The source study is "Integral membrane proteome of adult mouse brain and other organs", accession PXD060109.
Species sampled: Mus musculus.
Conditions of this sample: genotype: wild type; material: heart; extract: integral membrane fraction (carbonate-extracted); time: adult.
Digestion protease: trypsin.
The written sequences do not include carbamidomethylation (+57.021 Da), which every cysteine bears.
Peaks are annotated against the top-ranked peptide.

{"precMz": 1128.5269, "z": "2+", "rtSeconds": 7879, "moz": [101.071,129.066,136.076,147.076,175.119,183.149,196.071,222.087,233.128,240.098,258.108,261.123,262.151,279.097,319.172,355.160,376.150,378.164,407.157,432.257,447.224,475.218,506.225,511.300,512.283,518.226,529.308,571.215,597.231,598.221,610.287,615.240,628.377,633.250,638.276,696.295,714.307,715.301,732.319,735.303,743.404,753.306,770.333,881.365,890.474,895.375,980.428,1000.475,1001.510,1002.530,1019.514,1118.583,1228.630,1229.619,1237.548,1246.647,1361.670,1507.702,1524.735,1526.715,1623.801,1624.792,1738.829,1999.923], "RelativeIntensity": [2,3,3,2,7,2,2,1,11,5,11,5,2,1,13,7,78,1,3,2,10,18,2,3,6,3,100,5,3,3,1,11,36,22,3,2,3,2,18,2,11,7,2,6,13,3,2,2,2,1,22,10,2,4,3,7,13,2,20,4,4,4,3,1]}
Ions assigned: 175.119 -> y1, 262.151 -> y2, 319.172 -> y3, 432.257 -> y4, 529.308 -> y5, 628.377 -> y6, 743.404 -> y7, 890.474 -> y8, 1019.514 -> y9, 1118.583 -> y10, 1246.647 -> y11, 1361.670 -> y12, 1524.735 -> y13, 1623.801 -> y14, 1738.829 -> y15, 258.108 -> b2, 355.160 -> b3, 518.226 -> b4, 633.250 -> b5, 732.319 -> b6, 895.375 -> b7, 511.300 -> y5-18, 512.283 -> y5-17, 1001.510 -> y9-18, 1228.630 -> y11-18, 1229.619 -> y11-17, 1507.702 -> y13-17, 240.098 -> b2-18, 615.240 -> b5-18, 714.307 -> b6-18, 233.128 -> int PY-28, 261.123 -> int PY, 279.097 -> int YD, 376.150 -> int PYD, 378.164 -> int YDV, 407.157 -> int YDQ, 475.218 -> int PYDV, 506.225 -> int VYDQ, 753.306 -> int PYDVYD, 101.071 -> Q immonium, 136.076 -> Y immonium, 1624.792 -> y14 13C
Candidate: [Formyl]-TQPYDVYDQVEFDVPIGSR (0.80); else T[Formyl]QPYDVYDQVEFDVPIGSR (0.10)
The site of the modification is ambiguous.
Source protein: NADH dehydrogenase [ubiquinone] iron-sulfur protein 2, mitochondrial (Ndufs2, Q91WD5)
Residues: 305-323
Neutral mass: 2255.039 Da